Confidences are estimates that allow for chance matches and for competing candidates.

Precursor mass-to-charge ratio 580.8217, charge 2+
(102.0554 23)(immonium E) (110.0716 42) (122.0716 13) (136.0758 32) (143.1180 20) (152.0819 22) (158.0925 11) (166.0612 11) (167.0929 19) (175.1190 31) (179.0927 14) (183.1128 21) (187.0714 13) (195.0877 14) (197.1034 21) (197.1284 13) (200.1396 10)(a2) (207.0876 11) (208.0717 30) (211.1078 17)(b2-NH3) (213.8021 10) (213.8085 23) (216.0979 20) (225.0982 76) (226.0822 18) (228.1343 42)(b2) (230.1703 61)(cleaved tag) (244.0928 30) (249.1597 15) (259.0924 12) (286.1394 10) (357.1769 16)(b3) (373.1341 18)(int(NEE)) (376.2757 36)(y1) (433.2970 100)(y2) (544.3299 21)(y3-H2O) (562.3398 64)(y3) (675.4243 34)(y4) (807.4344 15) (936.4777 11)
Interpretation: INEELEGK[+229.1629] [very high, 99%]
Modified residues: a TMT 6/10/11-plex tag on K8 | Chemical formula: C47[13C]4H86N11[15N]O18 | Calculated monoisotopic mass: 1159.6288 Da | Mass error: +0.1 ppm | Share of listed intensity explained: 43% | Measured neutral mass: 1159.629 Da | Stretches of unproven order: I1-N2

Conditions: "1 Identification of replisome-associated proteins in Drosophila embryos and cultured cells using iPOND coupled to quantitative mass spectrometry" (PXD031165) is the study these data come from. Species: Drosophila melanogaster. Recorded for this sample: material: whole embryos; time: 3-5 h after egg laying (post-MZT); extract: iPOND streptavidin pull-down of EdU-labelled nascent chromatin; multiplexed conditions: EdU pulse and thymidine chase replicates. Digest: trypsin. Method used for fragmentation: HCD.